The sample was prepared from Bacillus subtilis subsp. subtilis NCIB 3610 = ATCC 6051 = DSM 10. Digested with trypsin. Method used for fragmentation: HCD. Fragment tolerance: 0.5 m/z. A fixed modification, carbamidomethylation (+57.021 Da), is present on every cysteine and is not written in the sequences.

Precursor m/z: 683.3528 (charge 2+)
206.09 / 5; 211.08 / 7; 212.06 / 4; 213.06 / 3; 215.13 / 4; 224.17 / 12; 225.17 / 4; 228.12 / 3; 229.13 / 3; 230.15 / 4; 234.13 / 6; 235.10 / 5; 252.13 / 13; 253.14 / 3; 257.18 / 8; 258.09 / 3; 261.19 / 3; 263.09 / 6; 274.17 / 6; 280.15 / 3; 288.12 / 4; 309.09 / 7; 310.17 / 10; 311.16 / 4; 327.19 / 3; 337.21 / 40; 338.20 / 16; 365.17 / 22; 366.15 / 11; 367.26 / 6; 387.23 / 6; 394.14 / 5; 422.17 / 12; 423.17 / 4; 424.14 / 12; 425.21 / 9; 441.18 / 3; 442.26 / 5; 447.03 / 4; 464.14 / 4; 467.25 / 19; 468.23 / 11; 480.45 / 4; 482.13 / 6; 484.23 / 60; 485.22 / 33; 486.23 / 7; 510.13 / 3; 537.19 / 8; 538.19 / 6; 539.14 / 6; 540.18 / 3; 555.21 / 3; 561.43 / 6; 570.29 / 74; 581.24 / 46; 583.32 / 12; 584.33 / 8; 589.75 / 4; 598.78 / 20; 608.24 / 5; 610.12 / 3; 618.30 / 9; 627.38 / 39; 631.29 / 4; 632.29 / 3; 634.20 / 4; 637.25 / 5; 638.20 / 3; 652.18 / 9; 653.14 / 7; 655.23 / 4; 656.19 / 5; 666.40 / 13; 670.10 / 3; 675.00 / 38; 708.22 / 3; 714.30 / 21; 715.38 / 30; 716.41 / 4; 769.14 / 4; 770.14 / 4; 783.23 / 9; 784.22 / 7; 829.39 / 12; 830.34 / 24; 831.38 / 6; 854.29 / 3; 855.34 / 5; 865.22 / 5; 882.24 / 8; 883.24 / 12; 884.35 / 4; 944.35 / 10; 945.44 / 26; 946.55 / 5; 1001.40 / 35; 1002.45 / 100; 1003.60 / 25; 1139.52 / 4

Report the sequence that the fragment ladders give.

The precursor at m/z 683.3528 with charge 2+ has a neutral mass of 1364.691 Da.

y series, C-terminal end first, starting from the mass of water plus a proton (19.018):
y2 274.17: +255.15 = a gap that may be R + V (this step gives no order)
y3 387.23: +113.06 = L/I
y4 484.23: +97.00 = P
y5 583.32: +99.09 = V
y6 714.30: +130.98 = M
y7 829.39: +115.09 = D
y8 944.35: +114.96 = D
y9 1001.40: +57.05 = G
The last y ion falls 364.30 short of MH+, which corresponds to a gap, left open

From the N-terminus, the b series, with one proton (1.007) as its origin:
b? 228.12: +227.11 = a gap that may be A + R, or K/Q + V, or L/I + N (this step gives no order)
b? 365.17: +137.05 = H
b? 422.17: +57.00 = G
b? 537.19: +115.02 = D
b? 652.18: +114.99 = D
b? 783.23: +131.05 = M
b? 882.24: +99.01 = V

What the steps support is [227.11 Da]HGDDMVPL[255.15 Da]; they leave the rest open. L is written for L/I.

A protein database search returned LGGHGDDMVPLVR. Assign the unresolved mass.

Gap 227.11 -> LGG (227.127)
Gap 255.15 -> VR (255.170)
The whole peptide comes to 1364.687 Da, against 1364.691 measured.

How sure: confident, 99%
Labelled peaks:
228.12 b3
274.17 y2
337.21 a4
365.17 b4
387.23 y3
394.14 a5
422.17 b5
423.17 b5 13C
467.25 y4-NH3
484.23 y4
537.19 b6
570.29 y10++
583.32 y5
634.20 b7-H2O
652.18 b7
714.30 y6
783.23 b8
829.39 y7
854.29 a9
882.24 b9
944.35 y8
1001.40 y9